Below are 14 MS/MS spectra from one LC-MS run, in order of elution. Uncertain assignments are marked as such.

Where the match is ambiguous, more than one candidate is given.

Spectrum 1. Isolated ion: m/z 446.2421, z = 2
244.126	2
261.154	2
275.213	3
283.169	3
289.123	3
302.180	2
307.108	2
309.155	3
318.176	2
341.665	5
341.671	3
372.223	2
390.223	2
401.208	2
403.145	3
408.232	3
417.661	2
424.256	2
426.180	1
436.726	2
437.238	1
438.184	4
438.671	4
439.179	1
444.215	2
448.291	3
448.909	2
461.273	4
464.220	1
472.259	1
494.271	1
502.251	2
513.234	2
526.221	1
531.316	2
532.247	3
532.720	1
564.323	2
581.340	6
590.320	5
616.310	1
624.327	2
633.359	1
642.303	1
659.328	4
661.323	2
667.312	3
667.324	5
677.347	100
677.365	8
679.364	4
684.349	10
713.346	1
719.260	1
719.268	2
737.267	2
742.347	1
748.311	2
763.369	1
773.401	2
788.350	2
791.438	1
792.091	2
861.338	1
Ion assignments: {"275.21": "y2+ +KK", "461.27": "y4+ +AD", "590.32": "y5+ +E", "677.35": "y6+ +S", "502.25": "b5+", "372.22": "y3-H2O+", "659.33": "y6-H2O+", "773.40": "y7-NH3+", "437.24": "parent-H2O++", "403.15": "int(SEAD)"}
What it could be: {"TISEADKK": "65%", "something else": "35%"}

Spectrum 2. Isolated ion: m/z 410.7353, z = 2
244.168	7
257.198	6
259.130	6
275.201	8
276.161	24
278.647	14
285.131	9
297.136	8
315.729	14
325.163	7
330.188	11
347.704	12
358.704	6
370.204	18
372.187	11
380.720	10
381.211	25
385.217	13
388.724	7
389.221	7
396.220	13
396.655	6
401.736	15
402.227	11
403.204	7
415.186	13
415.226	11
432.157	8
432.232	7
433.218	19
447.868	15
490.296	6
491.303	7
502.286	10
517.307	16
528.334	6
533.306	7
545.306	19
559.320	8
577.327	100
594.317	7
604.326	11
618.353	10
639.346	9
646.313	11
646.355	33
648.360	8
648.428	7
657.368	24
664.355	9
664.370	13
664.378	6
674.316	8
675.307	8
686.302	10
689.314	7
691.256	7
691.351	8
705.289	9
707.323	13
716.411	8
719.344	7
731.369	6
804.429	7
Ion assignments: {"276.16": "y2+ +TR", "490.30": "y4+ +TI", "577.33": "y5+ +S", "545.31": "b5+", "646.36": "b6+ +T", "559.32": "y5-H2O+", "716.41": "y6-NH3+", "358.70": "y6-NH3++", "415.19": "b4-NH3+", "517.31": "a5+", "618.35": "a6+", "401.74": "parent-H2O++", "402.23": "parent-NH3++"}
What it could be: {"SRSTITR": "30%", "something else": "70%"}

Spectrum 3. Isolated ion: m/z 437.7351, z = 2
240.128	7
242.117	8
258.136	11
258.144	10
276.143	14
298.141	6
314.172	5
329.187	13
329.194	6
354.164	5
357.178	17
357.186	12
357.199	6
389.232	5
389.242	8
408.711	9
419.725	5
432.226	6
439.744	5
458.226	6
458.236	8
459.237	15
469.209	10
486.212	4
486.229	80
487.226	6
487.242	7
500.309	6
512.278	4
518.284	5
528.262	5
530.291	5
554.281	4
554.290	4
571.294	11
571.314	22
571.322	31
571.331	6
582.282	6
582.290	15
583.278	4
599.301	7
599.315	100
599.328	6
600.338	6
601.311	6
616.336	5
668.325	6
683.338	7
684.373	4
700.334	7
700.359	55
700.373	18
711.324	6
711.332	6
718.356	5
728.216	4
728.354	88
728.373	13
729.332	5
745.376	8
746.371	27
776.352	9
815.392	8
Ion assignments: {"389.24": "y3+ +LEK", "518.28": "y4+ +E", "718.36": "y6+ +AE", "357.19": "b3+ +RAE", "486.23": "b4+ +E", "599.32": "b5+ +L", "728.35": "b6+ +E", "258.14": "y2-H2O+", "700.36": "y6-H2O+", "469.21": "b4-NH3+", "582.29": "b5-NH3+", "711.33": "b6-NH3+", "329.19": "a3+", "458.24": "a4+", "571.32": "a5+"}
What it could be: {"RAEELEK": "55%", "something else": "45%"}

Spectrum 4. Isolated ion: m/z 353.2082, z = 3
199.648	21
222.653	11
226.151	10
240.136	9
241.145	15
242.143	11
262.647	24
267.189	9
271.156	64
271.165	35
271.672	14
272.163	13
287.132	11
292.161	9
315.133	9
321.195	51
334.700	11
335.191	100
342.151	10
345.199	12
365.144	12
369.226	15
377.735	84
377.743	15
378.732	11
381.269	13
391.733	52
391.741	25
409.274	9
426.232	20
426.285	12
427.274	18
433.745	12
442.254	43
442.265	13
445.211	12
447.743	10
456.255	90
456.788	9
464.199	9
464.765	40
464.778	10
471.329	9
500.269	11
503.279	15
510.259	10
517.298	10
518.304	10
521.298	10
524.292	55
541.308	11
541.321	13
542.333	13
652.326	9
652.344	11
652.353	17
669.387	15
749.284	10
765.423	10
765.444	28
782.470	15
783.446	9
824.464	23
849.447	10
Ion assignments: {"517.30": "y4+", "426.29": "b3+ +RRI", "541.32": "b4+ +D", "271.17": "b4++", "669.39": "b5+ +Q", "335.19": "b5++", "782.47": "b6+ +L", "391.73": "b6++", "456.26": "b7++ +E", "500.27": "y4-NH3+", "442.25": "y7-H2O++", "409.27": "b3-NH3+", "524.29": "b4-NH3+", "262.65": "b4-NH3++", "652.35": "b5-NH3+", "765.44": "b6-NH3+", "447.74": "b7-NH3++"}
What it could be: {"RRIDQLEK": "55%", "something else": "45%"}

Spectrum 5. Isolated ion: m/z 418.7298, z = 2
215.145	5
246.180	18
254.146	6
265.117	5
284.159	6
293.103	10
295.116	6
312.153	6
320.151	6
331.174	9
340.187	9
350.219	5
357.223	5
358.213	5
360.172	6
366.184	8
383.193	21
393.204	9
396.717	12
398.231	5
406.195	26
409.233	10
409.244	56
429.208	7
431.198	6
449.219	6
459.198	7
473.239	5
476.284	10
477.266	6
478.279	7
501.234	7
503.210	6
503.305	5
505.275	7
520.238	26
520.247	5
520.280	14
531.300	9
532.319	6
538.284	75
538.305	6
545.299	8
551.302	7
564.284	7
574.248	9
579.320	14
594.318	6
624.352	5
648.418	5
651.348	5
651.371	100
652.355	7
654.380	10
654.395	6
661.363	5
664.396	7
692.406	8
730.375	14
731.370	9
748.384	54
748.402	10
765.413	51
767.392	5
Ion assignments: {"246.18": "y2+ +VK", "409.24": "y3+ +Y", "538.28": "y4+ +E", "651.37": "y5+ +L", "765.41": "y6+ +N", "520.28": "y4-H2O+", "748.38": "y6-NH3+", "574.25": "b5-NH3+", "406.20": "int(LEY)", "520.24": "int(NLEY)"}
What it could be: {"ANLEYVK": "90%"}

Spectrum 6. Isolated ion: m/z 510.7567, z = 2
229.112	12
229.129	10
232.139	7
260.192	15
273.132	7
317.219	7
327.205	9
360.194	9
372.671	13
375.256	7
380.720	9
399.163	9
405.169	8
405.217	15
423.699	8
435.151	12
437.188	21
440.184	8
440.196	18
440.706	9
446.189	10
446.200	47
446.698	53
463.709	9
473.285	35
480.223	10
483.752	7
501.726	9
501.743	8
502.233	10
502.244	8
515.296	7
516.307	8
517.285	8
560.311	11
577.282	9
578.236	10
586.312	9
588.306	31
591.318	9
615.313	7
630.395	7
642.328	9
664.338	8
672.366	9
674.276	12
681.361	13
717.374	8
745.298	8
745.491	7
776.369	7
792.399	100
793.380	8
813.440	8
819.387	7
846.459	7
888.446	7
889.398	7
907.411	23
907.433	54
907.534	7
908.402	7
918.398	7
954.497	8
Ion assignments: {"232.14": "y2+ +GR", "360.19": "y3+ +Q", "473.29": "y4+ +L", "588.31": "y5+ +D", "792.40": "y7+ +GF", "907.43": "y8+ +D", "717.37": "y6-H2O+", "502.24": "parent-NH3++", "435.15": "int(DGFD)"}
What it could be: {"LDGFDLQGR": "95%"}

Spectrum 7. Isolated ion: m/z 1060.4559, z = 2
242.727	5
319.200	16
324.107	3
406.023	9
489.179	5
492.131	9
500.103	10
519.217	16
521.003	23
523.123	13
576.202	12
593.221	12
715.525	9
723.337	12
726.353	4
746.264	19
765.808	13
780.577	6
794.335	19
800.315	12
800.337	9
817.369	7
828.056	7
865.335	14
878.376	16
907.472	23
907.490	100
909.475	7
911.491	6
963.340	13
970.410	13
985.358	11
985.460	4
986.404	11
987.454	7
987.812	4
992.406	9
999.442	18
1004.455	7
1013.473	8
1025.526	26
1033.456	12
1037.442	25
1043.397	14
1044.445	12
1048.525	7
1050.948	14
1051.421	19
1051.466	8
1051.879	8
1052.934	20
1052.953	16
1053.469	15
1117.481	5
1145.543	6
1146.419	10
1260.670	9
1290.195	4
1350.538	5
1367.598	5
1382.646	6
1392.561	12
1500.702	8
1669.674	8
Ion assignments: no assignments
What it could be: no peptide assigned

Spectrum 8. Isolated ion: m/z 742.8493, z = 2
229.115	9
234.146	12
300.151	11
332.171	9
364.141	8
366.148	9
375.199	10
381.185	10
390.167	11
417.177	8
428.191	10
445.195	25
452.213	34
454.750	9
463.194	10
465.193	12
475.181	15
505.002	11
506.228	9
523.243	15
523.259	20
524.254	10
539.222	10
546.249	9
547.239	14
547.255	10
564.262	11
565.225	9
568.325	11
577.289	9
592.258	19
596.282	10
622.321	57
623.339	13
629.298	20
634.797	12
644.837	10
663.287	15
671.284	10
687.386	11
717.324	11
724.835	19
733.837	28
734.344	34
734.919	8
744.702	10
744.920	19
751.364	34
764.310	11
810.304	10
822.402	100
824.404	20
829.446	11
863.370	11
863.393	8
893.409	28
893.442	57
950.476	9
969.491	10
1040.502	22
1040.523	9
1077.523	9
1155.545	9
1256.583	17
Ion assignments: no assignments
What it could be: no confident match

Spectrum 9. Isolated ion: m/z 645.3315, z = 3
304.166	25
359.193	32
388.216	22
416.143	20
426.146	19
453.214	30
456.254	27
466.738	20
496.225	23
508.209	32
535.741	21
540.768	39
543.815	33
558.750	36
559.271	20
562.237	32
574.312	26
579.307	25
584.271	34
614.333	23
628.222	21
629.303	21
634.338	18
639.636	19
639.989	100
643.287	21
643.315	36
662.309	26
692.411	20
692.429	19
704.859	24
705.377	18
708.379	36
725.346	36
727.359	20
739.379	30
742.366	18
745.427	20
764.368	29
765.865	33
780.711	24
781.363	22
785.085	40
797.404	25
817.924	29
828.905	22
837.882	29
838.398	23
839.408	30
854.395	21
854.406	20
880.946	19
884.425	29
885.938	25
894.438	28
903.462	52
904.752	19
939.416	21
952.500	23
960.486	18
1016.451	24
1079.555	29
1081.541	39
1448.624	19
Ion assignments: {"692.41": "y5+", "1079.56": "y8+ +EEE", "739.38": "y12++", "903.46": "y15++ +VND", "643.32": "b6+", "742.37": "b7+ +V", "764.37": "b13++", "894.44": "b15++ +FI", "466.74": "y7-H2O++", "725.35": "b7-NH3+", "828.91": "b14-H2O++", "885.94": "b15-NH3++"}
What it could be: {"KVNDADVIEEEERFIK": "65%", "something else": "35%"}

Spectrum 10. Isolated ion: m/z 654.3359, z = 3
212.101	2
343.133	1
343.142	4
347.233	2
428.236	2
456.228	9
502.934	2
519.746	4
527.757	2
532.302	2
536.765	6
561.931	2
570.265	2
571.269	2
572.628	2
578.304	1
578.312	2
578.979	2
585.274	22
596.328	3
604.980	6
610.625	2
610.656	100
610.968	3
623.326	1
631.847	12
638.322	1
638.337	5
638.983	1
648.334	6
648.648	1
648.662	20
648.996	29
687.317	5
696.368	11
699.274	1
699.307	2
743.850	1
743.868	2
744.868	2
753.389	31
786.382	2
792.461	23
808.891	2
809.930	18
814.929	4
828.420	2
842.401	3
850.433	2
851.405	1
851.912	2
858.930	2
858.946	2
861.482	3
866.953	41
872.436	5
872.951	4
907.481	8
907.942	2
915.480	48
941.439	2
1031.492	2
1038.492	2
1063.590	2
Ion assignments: no assignments
What it could be: unidentified

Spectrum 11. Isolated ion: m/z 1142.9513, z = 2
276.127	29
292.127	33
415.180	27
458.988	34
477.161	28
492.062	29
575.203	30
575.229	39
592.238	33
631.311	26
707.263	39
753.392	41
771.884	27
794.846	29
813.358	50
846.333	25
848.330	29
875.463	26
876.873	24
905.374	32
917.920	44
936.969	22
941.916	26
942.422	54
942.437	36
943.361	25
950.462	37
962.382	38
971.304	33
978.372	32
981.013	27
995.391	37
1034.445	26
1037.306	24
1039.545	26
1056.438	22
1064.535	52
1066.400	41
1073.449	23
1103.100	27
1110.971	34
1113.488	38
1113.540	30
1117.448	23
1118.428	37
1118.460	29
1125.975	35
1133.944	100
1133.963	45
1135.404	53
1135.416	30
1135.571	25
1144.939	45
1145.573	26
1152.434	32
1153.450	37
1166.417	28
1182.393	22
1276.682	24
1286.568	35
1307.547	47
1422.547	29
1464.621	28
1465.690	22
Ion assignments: no assignments
What it could be: no reliable match

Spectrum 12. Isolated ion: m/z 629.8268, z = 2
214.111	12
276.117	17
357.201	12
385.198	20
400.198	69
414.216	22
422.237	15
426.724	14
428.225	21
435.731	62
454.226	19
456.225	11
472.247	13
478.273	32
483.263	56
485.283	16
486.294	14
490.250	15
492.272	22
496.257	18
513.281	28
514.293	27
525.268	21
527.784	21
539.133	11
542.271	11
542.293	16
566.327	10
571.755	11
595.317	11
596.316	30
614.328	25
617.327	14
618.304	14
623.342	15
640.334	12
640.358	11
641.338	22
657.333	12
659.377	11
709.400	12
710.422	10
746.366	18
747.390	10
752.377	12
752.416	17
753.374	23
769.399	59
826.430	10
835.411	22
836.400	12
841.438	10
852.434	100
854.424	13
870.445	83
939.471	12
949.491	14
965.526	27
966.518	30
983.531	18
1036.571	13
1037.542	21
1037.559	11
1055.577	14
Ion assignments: no assignments
What it could be: unassigned

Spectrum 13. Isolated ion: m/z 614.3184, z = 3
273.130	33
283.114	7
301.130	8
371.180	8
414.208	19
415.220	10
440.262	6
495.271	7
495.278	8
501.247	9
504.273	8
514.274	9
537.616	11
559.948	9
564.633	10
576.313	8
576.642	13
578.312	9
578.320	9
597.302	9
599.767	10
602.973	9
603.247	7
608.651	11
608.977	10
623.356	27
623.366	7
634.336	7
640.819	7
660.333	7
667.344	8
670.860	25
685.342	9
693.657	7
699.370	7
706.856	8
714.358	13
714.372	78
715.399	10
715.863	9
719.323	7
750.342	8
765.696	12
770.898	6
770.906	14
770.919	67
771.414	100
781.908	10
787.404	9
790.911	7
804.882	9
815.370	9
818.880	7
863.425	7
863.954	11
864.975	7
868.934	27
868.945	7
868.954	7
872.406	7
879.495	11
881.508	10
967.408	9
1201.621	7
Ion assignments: no assignments
What it could be: unknown

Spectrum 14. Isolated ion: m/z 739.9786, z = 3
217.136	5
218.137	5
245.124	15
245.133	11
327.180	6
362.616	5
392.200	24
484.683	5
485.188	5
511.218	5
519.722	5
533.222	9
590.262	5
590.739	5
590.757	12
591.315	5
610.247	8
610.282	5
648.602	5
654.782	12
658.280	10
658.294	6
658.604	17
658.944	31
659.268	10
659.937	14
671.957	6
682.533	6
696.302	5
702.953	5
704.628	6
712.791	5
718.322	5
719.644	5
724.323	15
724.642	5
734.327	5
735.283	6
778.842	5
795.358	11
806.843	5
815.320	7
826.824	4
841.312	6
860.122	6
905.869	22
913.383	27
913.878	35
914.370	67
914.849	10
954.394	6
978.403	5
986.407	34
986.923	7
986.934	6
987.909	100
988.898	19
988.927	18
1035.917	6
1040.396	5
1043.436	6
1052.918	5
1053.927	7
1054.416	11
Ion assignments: no assignments
What it could be: no reliable match

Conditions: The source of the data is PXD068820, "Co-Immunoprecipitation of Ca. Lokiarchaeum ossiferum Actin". The sample was obtained from Candidatus Lokiarchaeum ossiferum. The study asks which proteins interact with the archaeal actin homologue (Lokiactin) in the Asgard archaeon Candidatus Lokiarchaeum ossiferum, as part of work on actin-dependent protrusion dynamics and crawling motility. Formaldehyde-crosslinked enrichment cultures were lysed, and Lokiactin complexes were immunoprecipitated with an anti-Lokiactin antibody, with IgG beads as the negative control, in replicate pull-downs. Sample conditions: material: formaldehyde-crosslinked cell lysate; treatment: anti-Lokiactin antibody pull-down; extract: immunoprecipitation, on-bead digest. Enzymatic digestion was performed using trypsin. Acquired on timsTOF HT.